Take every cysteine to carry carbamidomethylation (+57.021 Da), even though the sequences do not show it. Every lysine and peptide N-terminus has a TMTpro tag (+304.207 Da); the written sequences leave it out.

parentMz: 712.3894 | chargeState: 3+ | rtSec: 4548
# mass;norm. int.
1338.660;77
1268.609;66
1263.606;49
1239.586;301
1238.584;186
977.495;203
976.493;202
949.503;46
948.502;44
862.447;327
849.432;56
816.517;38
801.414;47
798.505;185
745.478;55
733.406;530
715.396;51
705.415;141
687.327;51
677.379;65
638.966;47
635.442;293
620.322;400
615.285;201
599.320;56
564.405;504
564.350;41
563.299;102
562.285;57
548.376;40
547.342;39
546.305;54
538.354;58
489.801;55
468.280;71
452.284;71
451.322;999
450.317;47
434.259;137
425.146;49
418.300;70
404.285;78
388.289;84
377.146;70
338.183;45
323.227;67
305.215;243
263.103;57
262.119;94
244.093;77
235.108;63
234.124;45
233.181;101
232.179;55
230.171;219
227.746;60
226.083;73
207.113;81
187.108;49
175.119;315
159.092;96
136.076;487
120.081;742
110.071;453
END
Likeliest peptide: EEGIENFDVYAIK
Certainty: 99%
Modifications: only the fixed ones; Monoisotopic mass: 2134.1443 Da; Precursor error: +1.0 ppm; Backbone bonds with an ion: 11 of 12; Protein's organism: Homo sapiens; Order not shown by the fragments: F7-D8
Peak annotations: F immonium 120.081, Y immonium 136.076, int(YA-CO) 207.113, int(EN-H2O) 226.083, int(NF-CO) 234.124, int(YA) 235.108, int(EN) 244.093, int(NF) 262.119, int(FD) 263.103, cleaved tag 305.215, int(NFD) 377.146, b1+ 434.259, y1+ 451.322, b2+ 563.299, y2+ 564.405, b3+ 620.322, y3+ 635.442, a4+ 705.415, b4-H2O+ 715.396, b4+ 733.406, y4+ 798.505, b5+ 862.447, a6+ 948.502, a6+ isotope 949.503, b6+ 976.493, b6+ isotope 977.495, b8+ 1238.584

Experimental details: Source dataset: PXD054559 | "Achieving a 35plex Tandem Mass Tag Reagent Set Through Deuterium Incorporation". Organism: Homo sapiens. The sample: material: cells. Protein cleavage by trypsin. Tandem mass spectra were obtained by HCD.